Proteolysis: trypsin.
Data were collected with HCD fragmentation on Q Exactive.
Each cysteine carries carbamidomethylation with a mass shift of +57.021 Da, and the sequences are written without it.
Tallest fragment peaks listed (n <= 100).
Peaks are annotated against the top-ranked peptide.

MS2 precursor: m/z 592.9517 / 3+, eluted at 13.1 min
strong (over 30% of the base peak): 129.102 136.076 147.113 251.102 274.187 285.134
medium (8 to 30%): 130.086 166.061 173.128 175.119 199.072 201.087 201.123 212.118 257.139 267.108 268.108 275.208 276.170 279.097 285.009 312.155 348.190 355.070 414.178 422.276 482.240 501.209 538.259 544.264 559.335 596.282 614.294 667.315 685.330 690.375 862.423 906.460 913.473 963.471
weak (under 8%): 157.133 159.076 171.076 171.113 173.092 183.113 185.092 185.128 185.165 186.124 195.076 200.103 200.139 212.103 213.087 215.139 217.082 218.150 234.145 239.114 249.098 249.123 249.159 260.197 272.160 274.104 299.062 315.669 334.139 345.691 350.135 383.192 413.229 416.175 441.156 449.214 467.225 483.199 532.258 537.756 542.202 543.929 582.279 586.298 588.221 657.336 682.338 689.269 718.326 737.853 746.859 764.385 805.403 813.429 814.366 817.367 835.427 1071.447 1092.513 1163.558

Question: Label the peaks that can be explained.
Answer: 129.102: y1-H2O; 130.086: y1-NH3; 147.113: y1; 257.139: a2; 272.160: internal SLA; 274.104: internal TGD; 275.208: y2; 285.134: b2; 345.691: y5^2; 413.229: internal HFK; 414.178: b3; 416.175: internal MHF; 422.276: y3; 441.156: internal GDMH; 467.225: internal HESL; 482.240: y8^2; 483.199: b4-H2O; 501.209: b4; 537.756: y9-H2O^2; 543.929: y14^3; 559.335: y4; 582.279: y10^2; 586.298: a5; 596.282: b5-H2O; 614.294: b5; 657.336: a6; 667.315: b6-H2O; 682.338: y12^2; 685.330: b6; 690.375: y5; 737.853: y13-H2O^2; 746.859: y13^2; 805.403: y6; 814.366: b7; 862.423: y7; 963.471: y8; 1092.513: y9; 1163.558: y10

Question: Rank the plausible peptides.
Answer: FHESLAETGDMHFKK (0.99)